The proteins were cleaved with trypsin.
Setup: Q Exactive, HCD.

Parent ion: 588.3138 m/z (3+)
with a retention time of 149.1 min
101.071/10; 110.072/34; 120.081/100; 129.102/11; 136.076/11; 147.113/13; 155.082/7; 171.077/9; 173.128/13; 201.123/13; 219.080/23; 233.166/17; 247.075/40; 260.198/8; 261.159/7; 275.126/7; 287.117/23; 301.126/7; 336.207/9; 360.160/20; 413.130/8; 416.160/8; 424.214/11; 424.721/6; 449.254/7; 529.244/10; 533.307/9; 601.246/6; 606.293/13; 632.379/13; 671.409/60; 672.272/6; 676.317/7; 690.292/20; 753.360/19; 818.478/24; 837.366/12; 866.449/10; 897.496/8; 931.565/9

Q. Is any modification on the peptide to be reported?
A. Yes, specifically carbamidomethylation on C12.

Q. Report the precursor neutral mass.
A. Neutral mass: 1761.920 Da; formula: (m/z − 1.00728) × 3.

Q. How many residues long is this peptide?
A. Number of residues: 15.

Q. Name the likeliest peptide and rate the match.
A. GPLRPQTFLFGC(+57.02)ELK (prob. 99%)

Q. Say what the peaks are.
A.
147.113  y1
260.198  y2
606.293  y5
753.360  y6
866.449  y7
155.082  b2
897.496  b8
449.254  b8++
129.102  y1-H2O
424.721  y7-H2O++
101.071  imm. Q
120.081  imm. F